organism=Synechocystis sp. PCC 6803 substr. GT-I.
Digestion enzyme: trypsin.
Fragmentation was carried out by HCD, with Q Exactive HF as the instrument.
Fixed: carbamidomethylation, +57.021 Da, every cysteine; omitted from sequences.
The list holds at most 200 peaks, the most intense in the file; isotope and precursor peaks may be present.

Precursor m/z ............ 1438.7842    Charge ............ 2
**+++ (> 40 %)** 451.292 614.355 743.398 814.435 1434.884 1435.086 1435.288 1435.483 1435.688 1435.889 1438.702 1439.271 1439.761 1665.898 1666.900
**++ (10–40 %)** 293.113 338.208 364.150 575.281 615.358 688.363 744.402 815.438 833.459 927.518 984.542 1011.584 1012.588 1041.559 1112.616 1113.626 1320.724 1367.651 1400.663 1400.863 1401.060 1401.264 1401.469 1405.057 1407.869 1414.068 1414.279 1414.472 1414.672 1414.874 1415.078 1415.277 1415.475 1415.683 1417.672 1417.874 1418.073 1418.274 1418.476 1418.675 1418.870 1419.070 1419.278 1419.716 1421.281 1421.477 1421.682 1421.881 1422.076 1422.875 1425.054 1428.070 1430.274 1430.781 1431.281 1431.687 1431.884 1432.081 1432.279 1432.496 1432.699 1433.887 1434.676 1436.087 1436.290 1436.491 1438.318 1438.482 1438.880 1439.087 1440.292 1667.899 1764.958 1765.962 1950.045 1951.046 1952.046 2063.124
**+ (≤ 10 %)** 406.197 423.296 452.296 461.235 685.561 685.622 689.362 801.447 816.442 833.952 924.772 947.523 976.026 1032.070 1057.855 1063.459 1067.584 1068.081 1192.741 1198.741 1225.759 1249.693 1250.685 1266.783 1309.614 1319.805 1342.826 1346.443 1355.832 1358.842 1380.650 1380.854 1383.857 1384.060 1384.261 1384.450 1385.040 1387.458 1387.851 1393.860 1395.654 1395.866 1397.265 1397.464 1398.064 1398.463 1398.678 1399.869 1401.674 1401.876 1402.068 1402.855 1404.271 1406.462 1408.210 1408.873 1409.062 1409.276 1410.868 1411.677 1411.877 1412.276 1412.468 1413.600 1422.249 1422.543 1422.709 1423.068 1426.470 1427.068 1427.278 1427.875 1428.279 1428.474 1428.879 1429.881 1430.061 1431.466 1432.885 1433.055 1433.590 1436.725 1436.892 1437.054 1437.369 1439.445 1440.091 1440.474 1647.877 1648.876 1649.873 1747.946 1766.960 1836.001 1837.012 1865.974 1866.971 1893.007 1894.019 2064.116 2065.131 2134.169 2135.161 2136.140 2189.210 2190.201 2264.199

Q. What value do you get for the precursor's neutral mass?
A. The neutral mass is 2875.554 Da, from (m/z − 1.00728) × 2.

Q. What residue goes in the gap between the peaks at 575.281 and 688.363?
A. The observed gap, 113.082, agrees with the residue mass of leucine or isoleucine (L/I), 113.084.

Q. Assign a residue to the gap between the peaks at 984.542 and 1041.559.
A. The two peaks differ by 57.017; this matches glycine (G), residue mass 57.021.

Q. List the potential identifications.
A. [Gln->pyro-Glu]-QILLYEALGGAVPTFAHTPLILNQEGK
Est. probability: 0.99

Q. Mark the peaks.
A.
461.235: y4
575.281: y5
688.363: y6
801.447: y7
1011.584: y9
1249.693: y11
1320.724: y12
1665.898: y15
833.459: y15++
1836.001: y17
1950.045: y19
2063.124: y20
1032.070: y20++
2134.169: y21
1067.584: y21++
338.208: b3
451.292: b4
614.355: b5
743.398: b6
814.435: b7
927.518: b8
984.542: b9
1041.559: b10
1865.974: b18
2189.210: b21
1647.877: y15-H2O
1747.946: y16-NH3
423.296: a4
1430.274: p-NH3++
364.150: int(YEA)
406.197: int(LYE)
452.296: b4 iso1
615.358: b5 iso1
689.362: y6 iso1
744.402: b6 iso1
815.438: b7 iso1
816.442: b7 iso2
1012.588: y9 iso1
1068.081: y21++ iso1
1430.781: p-NH3++ iso1
1431.281: p-NH3++ iso2
1648.876: y15-H2O iso1
1649.873: y15-H2O iso2
1666.900: y15 iso1
1667.899: y15 iso2
1837.012: y17 iso1
1866.971: b18 iso1
1951.046: y19 iso1
1952.046: y19 iso2
2064.116: y20 iso1
2065.131: y20 iso2
2135.161: y21 iso1
2190.201: b21 iso1